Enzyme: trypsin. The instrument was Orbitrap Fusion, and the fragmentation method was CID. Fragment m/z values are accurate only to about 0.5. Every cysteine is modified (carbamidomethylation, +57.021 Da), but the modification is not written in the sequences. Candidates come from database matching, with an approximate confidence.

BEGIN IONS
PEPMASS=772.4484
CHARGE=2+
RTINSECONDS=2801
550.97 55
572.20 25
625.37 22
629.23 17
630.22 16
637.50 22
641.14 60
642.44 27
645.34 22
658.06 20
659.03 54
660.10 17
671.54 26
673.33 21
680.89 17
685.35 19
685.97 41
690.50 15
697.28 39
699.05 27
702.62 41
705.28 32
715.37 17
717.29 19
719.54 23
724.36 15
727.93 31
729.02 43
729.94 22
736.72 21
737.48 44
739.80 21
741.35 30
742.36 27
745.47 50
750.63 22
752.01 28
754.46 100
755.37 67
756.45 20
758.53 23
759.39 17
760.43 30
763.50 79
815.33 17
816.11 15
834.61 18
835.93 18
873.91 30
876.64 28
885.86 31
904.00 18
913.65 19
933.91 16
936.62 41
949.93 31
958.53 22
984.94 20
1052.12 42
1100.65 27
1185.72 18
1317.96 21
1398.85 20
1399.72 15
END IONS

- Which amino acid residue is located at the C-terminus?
  K (lysine).

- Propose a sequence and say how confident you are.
  VQTDGGLKTGLDVIK
Confidence in the match: 99%

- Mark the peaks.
  m/z 550.97: y11++
m/z 659.03: y13++
m/z 745.47: y7+
m/z 763.50: parent-H2O++
m/z 1100.65: y11+
m/z 1185.72: b12+

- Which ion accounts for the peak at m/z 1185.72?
  You are looking at b12+ at m/z 1185.72, which corresponds to the first 12 residues (VQTDGGLKTGLD), charge 1+.

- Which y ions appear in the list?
  y7, y11 and y13.

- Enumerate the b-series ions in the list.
  b12.